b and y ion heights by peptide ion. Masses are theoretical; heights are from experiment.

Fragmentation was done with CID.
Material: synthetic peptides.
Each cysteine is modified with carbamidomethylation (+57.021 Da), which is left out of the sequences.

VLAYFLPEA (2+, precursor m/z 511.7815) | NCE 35
213.160	8	b2
219.098	2	y2
284.197	7	b3
316.150	94	y3
429.234	61	y4
447.260	18	b4
576.303	16	y5
594.329	65	b5
707.413	100	b6
739.366	5	y6
804.465	4	b7
810.403	8	y7
923.487	1	y8
933.508	17	b8

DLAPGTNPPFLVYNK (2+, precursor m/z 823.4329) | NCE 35
261.156	1	y2
300.155	1	b3
397.208	1	b4
424.219	4	y3
454.230	1	b5
489.276	1	y8++
523.287	1	y4
546.298	1	y9++
555.277	1	b6
596.822	1	y10++
636.372	1	y5
669.320	5	b7
673.859	100	y12++
709.377	13	y13++
766.373	1	b8
783.440	1	y6
863.426	1	b9
880.493	1	y7
977.545	16	y8
1010.494	1	b10
1091.588	4	y9
1123.578	1	b11
1192.636	1	y10
1222.647	6	b12
1249.658	1	y11
1346.710	7	y12
1385.710	1	b13
1417.747	1	y13
1499.753	1	b14

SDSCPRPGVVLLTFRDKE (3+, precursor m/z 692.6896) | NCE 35
203.066	1	b2
276.155	7	y2
290.098	2	b3
347.680	2	y5++
352.145	1	b6++
391.182	3	y3
398.203	8	y6++
400.671	3	b7++
429.182	1	b8++
450.129	2	b4
454.745	12	y7++
478.716	14	b9++
511.287	14	y8++
528.251	39	b10++
547.182	20	b5
547.283	20	y4
560.822	7	y9++
584.793	30	b11++
610.356	4	y10++
641.335	27	b12++
687.393	1	y12++
694.352	1	y5
703.283	9	b6
765.393	6	b14++
765.444	6	y13++
795.400	100	y6
800.336	16	b7
813.970	62	y14++
843.443	14	b15++
857.357	4	b8
893.985	8	y15++
900.957	58	b16++
908.484	73	y7
937.501	29	y16++
956.425	29	b9
965.004	70	b17++
1021.568	20	y8
1055.494	39	b10
1120.636	3	y9
1168.578	20	b11
1281.662	2	b12
1373.779	1	y12
1382.710	1	b13

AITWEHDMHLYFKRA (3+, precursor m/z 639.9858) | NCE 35
185.128	1	b2
246.156	1	y2
261.163	2	y4++
286.176	4	b3
342.695	2	y5++
374.251	3	y3
399.237	4	y6++
427.196	4	b7++
467.767	5	y7++
472.255	2	b4
492.716	1	b8++
521.319	8	y4
533.287	27	y8++
561.245	13	b9++
601.298	14	b5
617.787	51	b10++
659.330	22	y10++
684.383	16	y5
699.319	4	b11++
723.851	24	y11++
738.357	5	b6
772.853	10	b12++
797.467	11	y6
816.891	37	y12++
853.384	18	b7
867.414	100	y13++
914.951	9	b14++
934.526	2	y7
984.424	2	b8
1065.566	2	y8
1121.483	1	b9
1180.593	1	y9
1234.567	1	b10
1397.631	1	b11
1446.695	1	y11

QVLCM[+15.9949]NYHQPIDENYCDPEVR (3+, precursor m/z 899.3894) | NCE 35
274.187	10	y2
308.158	1	y5++
341.218	4	b3
388.174	2	y6++
403.230	1	y3
469.705	3	y7++
500.283	100	y4
501.249	15	b4
526.727	3	y8++
531.728	4	b8++
591.248	4	y9++
595.758	5	b9++
615.310	21	y5
648.762	5	y10++
700.826	8	b11++
705.304	1	y11++
753.830	32	y12++
758.340	14	b12++
762.327	2	b6
775.340	57	y6
817.859	17	y13++
822.861	10	b13++
879.882	9	b14++
886.389	14	y14++
925.391	1	b7
938.404	35	y7
961.414	18	b15++
967.921	6	y15++
1024.942	13	y16++
1041.429	11	b16++
1052.447	21	y8
1062.450	3	b8
1098.943	40	b17++
1147.469	1	b18++
1178.475	33	y18++
1181.489	19	y9
1190.508	8	b9
1211.990	6	b19++
1235.017	83	y19++
1261.525	10	b20++
1287.561	1	b10
1296.516	37	y10
1400.645	2	b11
1409.600	1	y11
1506.653	28	y12
1515.672	2	b12
1634.712	2	y13
1644.714	1	b13
1758.757	1	b14
1921.821	1	b15

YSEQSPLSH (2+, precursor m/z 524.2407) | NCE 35
156.077	5	y1
227.126	2	y4++
243.109	16	y2
251.103	36	b2
270.642	1	y5++
334.672	2	y6++
356.193	5	y3
380.145	11	b3
399.193	18	y7++
442.709	8	y8++
453.246	92	y4
508.204	36	b4
540.278	100	y5
595.236	21	b5
668.336	50	y6
692.289	1	b6
797.379	80	y7
805.373	4	b7
884.411	28	y8
892.405	4	b8